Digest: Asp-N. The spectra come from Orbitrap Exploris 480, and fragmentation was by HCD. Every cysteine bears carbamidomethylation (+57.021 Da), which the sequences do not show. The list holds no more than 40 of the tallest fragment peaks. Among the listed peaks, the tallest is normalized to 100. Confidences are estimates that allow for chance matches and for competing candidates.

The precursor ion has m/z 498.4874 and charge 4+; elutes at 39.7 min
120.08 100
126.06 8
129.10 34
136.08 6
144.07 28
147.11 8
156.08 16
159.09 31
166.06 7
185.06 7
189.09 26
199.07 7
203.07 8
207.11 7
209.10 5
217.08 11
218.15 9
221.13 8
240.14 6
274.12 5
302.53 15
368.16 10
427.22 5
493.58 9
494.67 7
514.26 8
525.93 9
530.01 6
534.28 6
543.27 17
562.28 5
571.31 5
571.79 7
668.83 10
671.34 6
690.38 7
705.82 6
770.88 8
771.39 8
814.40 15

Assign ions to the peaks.
m/z 147.11: y_1
m/z 218.15: y_2
m/z 562.28: y_5
m/z 690.38: y_6
m/z 571.79: y_10^2+
m/z 427.22: y_11^3+
m/z 668.83: y_12^2+
m/z 770.88: y_14^2+
m/z 514.26: y_14^3+
m/z 814.40: y_15^2+
m/z 543.27: y_15^3+
m/z 217.08: b_2
m/z 129.10: y_1-18
m/z 199.07: b_2-18
m/z 189.09: a_2
m/z 120.08: immonium F
m/z 771.39: y_14^2+ isotope

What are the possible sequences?
1. DTFSGFGHSVHEKSQEAK: 0.99

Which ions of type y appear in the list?
y1, y2, y5, y6, y10, y11, y12, y14 and y15.